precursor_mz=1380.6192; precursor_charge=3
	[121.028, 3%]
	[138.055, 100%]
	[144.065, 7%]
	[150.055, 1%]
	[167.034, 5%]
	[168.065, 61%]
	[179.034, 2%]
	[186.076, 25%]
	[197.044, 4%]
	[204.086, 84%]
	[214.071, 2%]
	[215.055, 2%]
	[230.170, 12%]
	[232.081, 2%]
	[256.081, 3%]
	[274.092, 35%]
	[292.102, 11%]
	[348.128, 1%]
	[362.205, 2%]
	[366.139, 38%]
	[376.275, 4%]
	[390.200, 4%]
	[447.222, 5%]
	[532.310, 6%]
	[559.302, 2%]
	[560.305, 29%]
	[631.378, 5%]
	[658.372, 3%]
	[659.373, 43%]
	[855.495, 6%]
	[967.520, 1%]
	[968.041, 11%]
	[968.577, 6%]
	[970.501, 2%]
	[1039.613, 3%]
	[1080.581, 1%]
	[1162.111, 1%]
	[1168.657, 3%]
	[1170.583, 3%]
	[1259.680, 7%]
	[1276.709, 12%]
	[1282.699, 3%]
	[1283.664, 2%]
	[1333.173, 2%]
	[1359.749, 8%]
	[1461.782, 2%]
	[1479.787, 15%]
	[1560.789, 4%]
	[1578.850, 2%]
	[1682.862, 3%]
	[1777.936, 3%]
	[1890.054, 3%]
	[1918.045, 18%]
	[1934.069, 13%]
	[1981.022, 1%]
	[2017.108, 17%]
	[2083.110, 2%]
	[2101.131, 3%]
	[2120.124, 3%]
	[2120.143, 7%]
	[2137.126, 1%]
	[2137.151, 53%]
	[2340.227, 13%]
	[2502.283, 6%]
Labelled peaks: 376.275 -> y1 | 1080.581 -> y7 | 1276.709 -> y9 | 390.200 -> b1 | 447.222 -> b2 | 560.305 -> b3 | 659.373 -> b4 | 855.495 -> b6 | 968.577 -> b7 | 1039.613 -> b8 | 1168.657 -> b9 | 1282.699 -> b10 | 1259.680 -> y9-17 | 362.205 -> a1 | 532.310 -> a3 | 631.378 -> a4 | 138.055 -> HexNAc fragment | 144.065 -> HexNAc fragment | 168.065 -> HexNAc-2H2O | 186.076 -> HexNAc-H2O | 204.086 -> HexNAc | 274.092 -> NeuAc-H2O | 292.102 -> NeuAc | 366.139 -> HexHexNAc | 968.041 -> Y0^2 | 1333.173 -> Y4^2 | 230.170 -> intact tag
First choice: [TMT6plex]-C[Carbamidomethyl]GLVPVLAENYN[Glycan:HexNAc4Hex5NeuAc2]K[TMT6plex]
ID confidence: 90%
Molecular formula: C165[13C]8H281N25[15N]2O85S
Calculated monoisotopic mass: 4138.8426 Da
Explained intensity: 71%
Bonds covered: 10 of 12
Neutral mass: 4138.836 Da

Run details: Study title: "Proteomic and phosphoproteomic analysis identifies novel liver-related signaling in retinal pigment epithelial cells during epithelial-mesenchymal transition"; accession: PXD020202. The sample was taken from Homo sapiens. Experimental condition: strain: hiPSC-derived retinal pigment epithelium (from IMR-90 fibroblast iPSCs); material: cells. Proteins were digested with trypsin. Data were collected on Q Exactive. The peak lists were processed by MaxQuant, which moves fragments of known charge to their 1+ m/z.